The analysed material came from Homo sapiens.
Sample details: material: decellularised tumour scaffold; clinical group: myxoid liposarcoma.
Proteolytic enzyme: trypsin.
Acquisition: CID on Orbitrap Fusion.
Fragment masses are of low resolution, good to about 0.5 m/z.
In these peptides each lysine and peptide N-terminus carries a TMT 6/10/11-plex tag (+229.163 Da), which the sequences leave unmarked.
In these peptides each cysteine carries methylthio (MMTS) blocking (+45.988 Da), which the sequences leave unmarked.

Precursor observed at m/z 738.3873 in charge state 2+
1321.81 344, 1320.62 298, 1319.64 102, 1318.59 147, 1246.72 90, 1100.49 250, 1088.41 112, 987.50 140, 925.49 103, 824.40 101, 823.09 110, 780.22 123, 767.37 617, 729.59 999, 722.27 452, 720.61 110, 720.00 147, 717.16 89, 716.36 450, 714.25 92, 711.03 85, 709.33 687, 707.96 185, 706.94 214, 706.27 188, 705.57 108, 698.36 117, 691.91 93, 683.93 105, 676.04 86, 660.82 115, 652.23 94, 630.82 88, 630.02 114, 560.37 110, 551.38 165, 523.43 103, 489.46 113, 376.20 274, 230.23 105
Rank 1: GTYTDCAIK, probability 99%
Theoretical neutral mass: 1474.7566 Da; Precursor error: +2.4 ppm; Intensity explained: 48%; Bond coverage: 7 of 8
Fragment assignments:
1321.81 344 = unassigned, 1320.62 298 = unassigned, 1319.64 102 = unassigned, 1318.59 147 = unassigned, 1246.72 90 = unassigned, 1100.49 250 = b8, 1088.41 112 = y7, 987.50 140 = b7, 925.49 103 = y6, 824.40 101 = y5, 823.09 110 = unassigned, 780.22 123 = unassigned, 767.37 617 = b5, 729.59 999 = p-H2O 2+, 722.27 452 = unassigned, 720.61 110 = unassigned, 720.00 147 = unassigned, 717.16 89 = unassigned, 716.36 450 = unassigned, 714.25 92 = unassigned, 711.03 85 = unassigned, 709.33 687 = y4, 707.96 185 = unassigned, 706.94 214 = unassigned, 706.27 188 = unassigned, 705.57 108 = unassigned, 698.36 117 = unassigned, 691.91 93 = unassigned, 683.93 105 = unassigned, 676.04 86 = unassigned, 660.82 115 = unassigned, 652.23 94 = b4, 630.82 88 = unassigned, 630.02 114 = unassigned, 560.37 110 = y3, 551.38 165 = b3, 523.43 103 = a3, 489.46 113 = y2, 376.20 274 = y1, 230.23 105 = unassigned